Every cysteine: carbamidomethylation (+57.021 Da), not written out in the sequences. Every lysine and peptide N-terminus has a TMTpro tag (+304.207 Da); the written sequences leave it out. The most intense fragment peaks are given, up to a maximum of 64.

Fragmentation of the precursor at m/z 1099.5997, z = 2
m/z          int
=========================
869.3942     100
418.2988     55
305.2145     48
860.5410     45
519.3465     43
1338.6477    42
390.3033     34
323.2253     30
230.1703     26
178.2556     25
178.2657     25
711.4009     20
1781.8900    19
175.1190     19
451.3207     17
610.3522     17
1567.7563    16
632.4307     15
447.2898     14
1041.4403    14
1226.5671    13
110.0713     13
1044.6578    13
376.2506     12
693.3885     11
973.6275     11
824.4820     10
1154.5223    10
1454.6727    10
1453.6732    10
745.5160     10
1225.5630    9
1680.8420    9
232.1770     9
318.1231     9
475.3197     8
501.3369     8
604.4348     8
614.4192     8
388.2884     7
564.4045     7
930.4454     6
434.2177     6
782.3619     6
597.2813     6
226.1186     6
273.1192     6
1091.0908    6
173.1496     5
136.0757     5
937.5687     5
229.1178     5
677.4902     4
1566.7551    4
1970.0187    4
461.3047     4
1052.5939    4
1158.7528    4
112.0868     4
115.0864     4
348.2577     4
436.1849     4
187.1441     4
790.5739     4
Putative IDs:
1) LTILDLALGDSGQYVCR [very strong]
Theoretical neutral mass: 2197.1737 Da
Matched intensity: 62%
Bond coverage: 13 of 16
Source protein: Obscurin (Obscn, A2AAJ9)
Taxon: Mus musculus
Measured neutral mass: 2197.185 Da
Order taken from the database: G9-D10, G12-Q13, V15-C16
What each peak is:
112.0868,immonium R-NH3
136.0757,immonium Y
175.1190,y1
229.1178,int. LD
273.1192,int. SGQ
305.2145,cleaved tag
318.1231,y2-NH3
390.3033,a1
418.2988,b1
434.2177,y3
436.1849,int. SGQY
501.3369,b2-H2O
519.3465,b2
597.2813,y4
604.4348,a3
614.4192,b3-H2O
632.4307,b3
745.5160,b4
782.3619,y6
860.5410,b5
869.3942,y7
973.6275,b6
1041.4403,y9
1044.6578,b7
1091.0908,precursor-NH3²⁺
1154.5223,y10
1225.5630,y11
1226.5671,y11 iso1
1338.6477,y12
1453.6732,y13
1454.6727,y13 iso1
1566.7551,y14

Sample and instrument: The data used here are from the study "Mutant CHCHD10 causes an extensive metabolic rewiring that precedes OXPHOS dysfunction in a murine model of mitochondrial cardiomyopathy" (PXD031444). The sample was taken from Mus musculus. The sample: material: heart. Enzyme used for proteolysis: trypsin. Acquisition: HCD on Orbitrap Fusion Lumos.